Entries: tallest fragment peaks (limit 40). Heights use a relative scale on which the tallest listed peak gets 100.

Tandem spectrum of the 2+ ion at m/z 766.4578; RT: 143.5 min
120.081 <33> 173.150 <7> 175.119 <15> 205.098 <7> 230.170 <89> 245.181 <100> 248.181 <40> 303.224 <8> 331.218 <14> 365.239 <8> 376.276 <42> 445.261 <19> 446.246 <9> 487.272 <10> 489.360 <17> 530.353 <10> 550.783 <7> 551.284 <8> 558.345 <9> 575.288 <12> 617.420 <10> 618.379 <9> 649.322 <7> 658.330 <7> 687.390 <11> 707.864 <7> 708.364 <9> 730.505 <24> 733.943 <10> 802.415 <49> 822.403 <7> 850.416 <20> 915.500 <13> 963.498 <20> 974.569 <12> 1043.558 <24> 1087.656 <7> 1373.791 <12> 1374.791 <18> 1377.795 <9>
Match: [TMT6plex]-TNIEDLQIK[TMT6plex] [99%]
Error: -0.8 ppm; Share of listed intensity explained: 48%; Bond coverage: 8 of 8; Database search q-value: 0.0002; Neutral mass: 1530.901 Da; Order taken from the database: none
Marked peaks:
120.081 <33>(n/a) 173.150 <7>(n/a) 175.119 <15>(n/a) 205.098 <7>(n/a) 230.170 <89>(whole tag) 245.181 <100>(n/a) 248.181 <40>(n/a) 303.224 <8>(a1) 331.218 <14>(b1) 365.239 <8>(n/a) 376.276 <42>(y1) 445.261 <19>(b2) 446.246 <9>(n/a) 487.272 <10>(n/a) 489.360 <17>(y2) 530.353 <10>(a3) 550.783 <7>(n/a) 551.284 <8>(n/a) 558.345 <9>(b3) 575.288 <12>(n/a) 617.420 <10>(y3) 618.379 <9>(n/a) 649.322 <7>(n/a) 658.330 <7>(n/a) 687.390 <11>(b4) 707.864 <7>(n/a) 708.364 <9>(n/a) 730.505 <24>(y4) 733.943 <10>(n/a) 802.415 <49>(b5) 822.403 <7>(n/a) 850.416 <20>(n/a) 915.500 <13>(b6) 963.498 <20>(n/a) 974.569 <12>(y6) 1043.558 <24>(b7) 1087.656 <7>(y7) 1373.791 <12>(n/a) 1374.791 <18>(n/a) 1377.795 <9>(n/a)

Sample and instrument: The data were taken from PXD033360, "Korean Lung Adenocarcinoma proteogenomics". Origin (species): Homo sapiens. Digestion enzyme: trypsin. Spectra were recorded on Q Exactive using HCD fragmentation.